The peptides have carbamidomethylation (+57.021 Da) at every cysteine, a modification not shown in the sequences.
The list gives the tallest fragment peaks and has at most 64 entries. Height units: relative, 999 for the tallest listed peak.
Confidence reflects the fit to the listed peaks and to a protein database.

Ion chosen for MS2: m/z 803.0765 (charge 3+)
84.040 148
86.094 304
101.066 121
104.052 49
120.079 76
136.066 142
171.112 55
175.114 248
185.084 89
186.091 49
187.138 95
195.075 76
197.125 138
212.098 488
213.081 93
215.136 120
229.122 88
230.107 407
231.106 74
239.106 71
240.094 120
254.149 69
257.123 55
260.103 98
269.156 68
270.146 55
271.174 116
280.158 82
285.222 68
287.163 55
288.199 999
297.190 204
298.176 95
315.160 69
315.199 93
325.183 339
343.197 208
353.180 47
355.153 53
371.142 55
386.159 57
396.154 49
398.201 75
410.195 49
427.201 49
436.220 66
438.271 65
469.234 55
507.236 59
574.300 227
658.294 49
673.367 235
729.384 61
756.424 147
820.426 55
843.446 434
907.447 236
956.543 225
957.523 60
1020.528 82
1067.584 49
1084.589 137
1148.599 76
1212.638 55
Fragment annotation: y1 +R 175.114 | y2 +L 288.199 | y5 +GND 574.300 | y6 +V 673.367 | y7 +M[Oxidation] 820.426 | y8 +S 907.447 | y9 +I 1020.528 | y10 +Q 1148.599 | b3 +GAT 230.107 | b4 +L 343.197 | y2-NH3 271.174 | y8-CH4SO 843.446 | y10-CH4SO 1084.589 | y11-CH4SO 1212.638 | b3-H2O 212.098 | b4-H2O 325.183 | b5-H2O 438.271 | int(IG) 171.112 | int(DL) 229.122 | int(QQ) 257.123 | immonium L/I 86.094 | immonium M 104.052 | b3 iso1 231.106
Peptide candidates:
1. GATLIGSGIETMQQISM[Oxidation]VGNDLR, high
Modified residues: oxidation on M17
Elemental formula: C99H171N29O36S2
Calculated monoisotopic mass: 2406.1883 Da
Error: +8.0 ppm
Cleavages seen: 10 of 22
Measured neutral mass: 2406.208 Da
Residues the ladder does not order: G1-T3, I5-Q13, G19-D21

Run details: Digestion protease: trypsin.